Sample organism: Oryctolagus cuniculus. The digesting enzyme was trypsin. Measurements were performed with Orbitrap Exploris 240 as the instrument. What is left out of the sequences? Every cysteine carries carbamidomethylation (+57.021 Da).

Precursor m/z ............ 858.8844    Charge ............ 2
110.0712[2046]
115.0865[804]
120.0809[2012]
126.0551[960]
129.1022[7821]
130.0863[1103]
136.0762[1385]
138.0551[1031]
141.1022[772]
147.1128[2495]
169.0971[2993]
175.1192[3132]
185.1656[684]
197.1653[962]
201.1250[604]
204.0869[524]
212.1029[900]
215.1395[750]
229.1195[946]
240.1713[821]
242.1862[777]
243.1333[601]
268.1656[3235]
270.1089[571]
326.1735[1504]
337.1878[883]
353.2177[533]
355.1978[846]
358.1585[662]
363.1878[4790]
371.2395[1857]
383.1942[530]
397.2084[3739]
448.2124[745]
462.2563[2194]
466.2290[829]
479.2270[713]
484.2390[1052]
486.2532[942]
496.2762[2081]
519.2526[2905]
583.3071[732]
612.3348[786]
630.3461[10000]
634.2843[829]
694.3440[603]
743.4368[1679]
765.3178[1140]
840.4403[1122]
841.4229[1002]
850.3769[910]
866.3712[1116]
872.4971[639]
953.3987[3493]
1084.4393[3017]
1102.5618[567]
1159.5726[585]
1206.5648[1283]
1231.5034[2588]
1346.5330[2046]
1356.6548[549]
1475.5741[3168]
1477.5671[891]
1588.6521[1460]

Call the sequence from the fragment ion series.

Neutral mass 1715.754 Da (precursor m/z 858.8844, 2+).

Reading the y ions from the C-terminus, with water plus a proton (19.018) as the start:
y1 175.1192: +156.1014 = R
y? 448.2124: +273.0932 = a gap (could be S + W, in either order)
y? 519.2526: +71.0402 = A
y? 634.2843: +115.0317 = D
y? 765.3178: +131.0335 = M
y? 866.3712: +101.0534 = T
y? 953.3987: +87.0275 = S
y? 1084.4393: +131.0406 = M
y? 1231.5034: +147.0641 = F
y? 1346.5330: +115.0296 = D
y? 1475.5741: +129.0411 = E
y? 1588.6521: +113.0780 = L/I
Last y -> MH+ (whole peptide): 128.11 = K

b ladder, read from the N-terminal end, beginning with a proton (1.007):
b2 242.1862: +241.1789 = a gap (could be K + L/I, in either order)
b4 486.2532: +244.0670 = a gap (could be D + E, in either order)

What the steps support is KLEDFMSTMDA<gap 273.0932>R; they leave the rest open. L = Leu or Ile.

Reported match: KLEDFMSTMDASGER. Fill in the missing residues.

273.0932 = SGE (calculated 273.096)
Peptide mass: 1715.749 Da (calculated).

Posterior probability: 99%
Peaks accounted for: 120.0809 (F immonium), 175.1192 (y1), 242.1862 (b2), 353.2177 (b3-18), 358.1585 (internal-LED), 448.2124 (y4), 486.2532 (b4), 519.2526 (y5), 634.2843 (y6), 765.3178 (y7), 850.3769 (precursor-17^2), 866.3712 (y8), 953.3987 (y9), 1084.4393 (y10), 1231.5034 (y11), 1346.5330 (y12), 1475.5741 (y13), 1588.6521 (y14)